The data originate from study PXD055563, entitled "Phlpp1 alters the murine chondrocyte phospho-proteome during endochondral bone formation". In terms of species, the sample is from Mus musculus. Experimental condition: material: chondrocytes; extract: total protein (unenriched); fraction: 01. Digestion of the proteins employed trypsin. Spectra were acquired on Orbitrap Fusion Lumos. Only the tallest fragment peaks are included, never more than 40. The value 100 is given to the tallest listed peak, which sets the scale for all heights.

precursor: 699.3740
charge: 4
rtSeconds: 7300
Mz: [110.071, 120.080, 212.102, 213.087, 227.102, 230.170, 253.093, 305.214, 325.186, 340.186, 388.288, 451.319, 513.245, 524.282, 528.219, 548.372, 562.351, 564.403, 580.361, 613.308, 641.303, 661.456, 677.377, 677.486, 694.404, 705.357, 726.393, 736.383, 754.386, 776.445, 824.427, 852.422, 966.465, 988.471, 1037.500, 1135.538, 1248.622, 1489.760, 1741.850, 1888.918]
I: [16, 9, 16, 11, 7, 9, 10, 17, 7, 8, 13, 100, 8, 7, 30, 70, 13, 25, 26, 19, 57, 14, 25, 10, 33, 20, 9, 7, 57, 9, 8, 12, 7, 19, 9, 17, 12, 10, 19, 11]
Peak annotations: imm(H) at 110.071, imm(F) at 120.080, internal PD at 213.087, internal PE at 227.102, internal HD at 253.093, tag ion at 305.214, internal PEL at 340.186, y1 at 451.319, internal IHDF at 513.245, b4 at 528.219, y2-H2O at 562.351, y2 at 580.361, a5 at 613.308, b5 at 641.303, y3-NH3 at 677.377, y3 at 694.404, internal PELIHD at 705.357, a6 at 726.393, b6 at 754.386, y4-NH3 at 776.445, b8 at 966.465, b9 at 1037.500, b13 at 1489.760, b15 at 1741.850, b16 at 1888.918
Candidates, best first:
1. NFEHLIPDAPELIHDFLVNEK[TMTpro] | 0.99
Monoisotopic mass: 2793.4662 Da | Bond coverage: 11 of 20 | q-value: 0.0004 | Residues whose order the peaks leave open: N1-H4, P7-D8, P10-I13, H14-D15, L17-V18